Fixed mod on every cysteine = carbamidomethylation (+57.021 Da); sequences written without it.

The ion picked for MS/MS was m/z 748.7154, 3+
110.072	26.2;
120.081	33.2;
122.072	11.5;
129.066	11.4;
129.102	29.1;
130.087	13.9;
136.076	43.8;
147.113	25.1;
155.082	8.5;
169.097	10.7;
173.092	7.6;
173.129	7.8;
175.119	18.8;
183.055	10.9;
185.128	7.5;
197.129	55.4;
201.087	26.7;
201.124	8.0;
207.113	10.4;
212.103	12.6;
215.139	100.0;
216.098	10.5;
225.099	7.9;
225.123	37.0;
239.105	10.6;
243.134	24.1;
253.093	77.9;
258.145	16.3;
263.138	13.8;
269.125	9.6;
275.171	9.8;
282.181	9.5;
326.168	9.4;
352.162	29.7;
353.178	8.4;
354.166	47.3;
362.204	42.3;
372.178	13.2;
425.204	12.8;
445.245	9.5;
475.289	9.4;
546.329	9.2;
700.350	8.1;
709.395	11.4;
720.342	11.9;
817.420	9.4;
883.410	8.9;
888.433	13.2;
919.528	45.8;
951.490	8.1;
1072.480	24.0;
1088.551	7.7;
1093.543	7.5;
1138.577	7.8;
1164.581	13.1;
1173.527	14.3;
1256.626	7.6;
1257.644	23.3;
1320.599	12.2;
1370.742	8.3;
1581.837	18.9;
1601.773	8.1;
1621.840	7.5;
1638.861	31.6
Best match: EIEAYGPNLNSHPLYAISQK
Match confidence: almost certain
Lower-ranked matches: none found
PTMs: none
Error: +0.9 ppm
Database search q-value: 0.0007
Neutral mass: 2243.124 Da
Order not fixed by the main ion series: E1-I2, A4-Y5, P7-N8, N10-H12, P13-L14
Annotation:
  215.139 a2
  354.166 b3-H2O
  919.528 y8
  136.076 immonium Y
  362.204 y3
  225.123 b2-H2O
  1638.861 y15
  129.102 y1-H2O
  201.087 int. EA
  110.072 immonium H
  147.113 y1
  243.134 b2
  1257.644 y11
  1581.837 y14
  258.145 y2-NH3
  130.087 y1-NH3
  372.178 b3
  425.204 b4-H2O
  212.103 int. PN
  709.395 y6
  216.098 int. SQ
  275.171 y2
  269.125 int. GPN
  445.245 int. PLYA
  475.289 y4
  546.329 y5
  155.082 int. GP
  1370.742 y12
  201.124 int. IS
  225.099 int. SH
  173.129 int. IS-CO
  173.092 y3-NH3²⁺
  185.128 int. AI
  1621.840 y15-NH3

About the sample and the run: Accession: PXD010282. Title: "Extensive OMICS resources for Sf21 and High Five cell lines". The study's record names Spodoptera frugiperda and Trichoplusia ni. Digest: trypsin. The peak lists were processed by MaxQuant, which moves fragments of known charge to their 1+ m/z.